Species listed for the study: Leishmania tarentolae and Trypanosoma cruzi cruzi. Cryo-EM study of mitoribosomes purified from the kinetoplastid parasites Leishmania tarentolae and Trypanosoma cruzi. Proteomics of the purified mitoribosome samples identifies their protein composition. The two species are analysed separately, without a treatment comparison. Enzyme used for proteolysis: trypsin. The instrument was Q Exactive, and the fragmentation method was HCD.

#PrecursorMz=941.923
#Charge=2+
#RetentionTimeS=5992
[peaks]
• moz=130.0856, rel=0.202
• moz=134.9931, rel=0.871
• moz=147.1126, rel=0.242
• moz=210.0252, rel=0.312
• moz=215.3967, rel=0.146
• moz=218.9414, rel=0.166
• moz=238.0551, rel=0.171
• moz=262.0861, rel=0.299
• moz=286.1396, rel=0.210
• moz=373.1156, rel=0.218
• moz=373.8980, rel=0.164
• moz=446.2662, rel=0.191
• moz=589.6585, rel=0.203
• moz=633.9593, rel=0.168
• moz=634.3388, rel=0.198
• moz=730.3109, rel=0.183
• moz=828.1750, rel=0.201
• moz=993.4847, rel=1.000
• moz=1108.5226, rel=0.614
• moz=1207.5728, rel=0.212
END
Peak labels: 147.1126 is y1 +K; 446.2662 is y4 +AEV; 634.3388 is y6 +ST; 993.4847 is y9 +PFD; 1108.5226 is y10 +D; 1207.5728 is y11 +V; 286.1396 is b3 +ADV; 130.0856 is y1-NH3; 262.0861 is int. NM[Oxidation]
Potential peptides:
1. ADVENM[Oxidation]VDPFDSTAEVK [90%]
Mods: oxidation on M6; Molecular formula: C79H123N19O32S; Monoisotopic mass: 1881.8302 Da; Explained intensity: 53%; Backbone bonds with an ion: 7 of 16; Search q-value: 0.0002; Protein match: Uncharacterized protein (LtaPh_2706400, A0A640KK59); Position in protein: 430-446; Neutral mass: 1881.831 Da; Order not fixed by the main ion series: A1-V3, E4-M6, P9-D11, S12-T13, A14-V16